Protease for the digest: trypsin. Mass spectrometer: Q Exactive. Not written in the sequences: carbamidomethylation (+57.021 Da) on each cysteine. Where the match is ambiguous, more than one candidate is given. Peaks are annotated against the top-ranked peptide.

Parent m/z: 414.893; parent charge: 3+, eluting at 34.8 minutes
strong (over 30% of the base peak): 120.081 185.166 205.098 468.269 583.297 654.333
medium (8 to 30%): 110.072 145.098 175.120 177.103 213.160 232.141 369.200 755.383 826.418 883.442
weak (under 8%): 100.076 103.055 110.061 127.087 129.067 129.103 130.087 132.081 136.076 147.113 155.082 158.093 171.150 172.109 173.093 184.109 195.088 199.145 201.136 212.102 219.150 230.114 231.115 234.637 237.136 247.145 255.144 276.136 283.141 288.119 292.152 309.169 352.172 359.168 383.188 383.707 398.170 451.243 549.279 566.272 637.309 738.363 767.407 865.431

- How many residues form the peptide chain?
  The peptide is 12 residues long.

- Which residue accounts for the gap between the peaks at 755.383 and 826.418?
  The residue mass of alanine (A) is 71.037, which matches the gap of 71.035.

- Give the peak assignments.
  175.12 (y1 +R), 232.14 (y2 +G), 369.20 (y3 +H), 468.27 (y4 +V), 234.64 (y4(2+)), 583.30 (y5 +D), 292.15 (y5(2+)), 654.33 (y6 +A), 755.38 (y7 +T), 826.42 (y8 +A), 883.44 (y9 +G), 213.16 (b2 +LV), 158.09 (y1-17), 352.17 (y3-17), 451.24 (y4-17), 566.27 (y5-17), 637.31 (y6-17), 865.43 (y9-18), 185.17 (a2), 129.07 (internal GA), 145.10 (internal AT-28), 155.08 (internal AT-18), 173.09 (internal AT), 177.10 (internal FG-28), 195.09 (internal HG), 205.10 (internal FG), 212.10 (internal GAT-18), 219.15 (internal VF-28), 230.11 (internal GAT), 237.14 (internal VH), 247.15 (internal VF), 276.14 (internal FGA), 288.12 (internal TAD), 110.07 (imm. H), 120.08 (imm. F)

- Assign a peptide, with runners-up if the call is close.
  {"LVFGATADVHGR": "99%"}

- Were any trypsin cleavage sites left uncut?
  Count: 0.

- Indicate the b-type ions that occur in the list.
  b2.

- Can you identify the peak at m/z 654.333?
  Assignment for m/z 654.333: y6, i.e. the last 6 residues (ADVHGR), charge 1+.